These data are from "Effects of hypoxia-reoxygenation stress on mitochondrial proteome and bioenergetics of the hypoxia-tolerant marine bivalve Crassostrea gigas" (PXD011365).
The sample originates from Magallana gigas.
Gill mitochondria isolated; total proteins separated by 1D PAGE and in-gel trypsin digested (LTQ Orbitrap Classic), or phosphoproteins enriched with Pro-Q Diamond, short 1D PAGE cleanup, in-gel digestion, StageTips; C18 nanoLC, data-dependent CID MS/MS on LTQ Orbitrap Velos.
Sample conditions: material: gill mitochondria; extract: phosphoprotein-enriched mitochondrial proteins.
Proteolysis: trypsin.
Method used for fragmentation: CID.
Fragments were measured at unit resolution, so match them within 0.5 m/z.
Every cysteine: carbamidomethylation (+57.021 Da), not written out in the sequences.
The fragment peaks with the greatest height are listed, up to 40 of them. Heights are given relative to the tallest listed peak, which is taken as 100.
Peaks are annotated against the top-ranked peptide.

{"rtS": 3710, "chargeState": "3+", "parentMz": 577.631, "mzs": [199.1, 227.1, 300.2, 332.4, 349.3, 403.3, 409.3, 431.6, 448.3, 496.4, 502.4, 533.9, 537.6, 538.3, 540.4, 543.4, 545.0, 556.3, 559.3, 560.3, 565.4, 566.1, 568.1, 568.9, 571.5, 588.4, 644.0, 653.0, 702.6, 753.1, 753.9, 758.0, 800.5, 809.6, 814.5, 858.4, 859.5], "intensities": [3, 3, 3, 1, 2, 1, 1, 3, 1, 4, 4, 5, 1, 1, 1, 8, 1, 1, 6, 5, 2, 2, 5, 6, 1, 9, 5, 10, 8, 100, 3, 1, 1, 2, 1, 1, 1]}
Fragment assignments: y7++ (431.6), y10++ +PTD (588.4), y11++ +E (653.0), y12++ +V (702.6), y13++ +T (753.1), y13+++ (502.4), y14++ +I (809.6), b2 +LI (227.1), y11-H2O++ (644.0), a2 (199.1), a3 (300.2)
Possible identities:
* LITVEPTDSDDEKLR, 0.99
Modified residues: none; Chemical formula: C73H123N19O29; Share of listed intensity explained: 70%; Cleavages seen: 6 of 14; Neutral mass: 1729.871 Da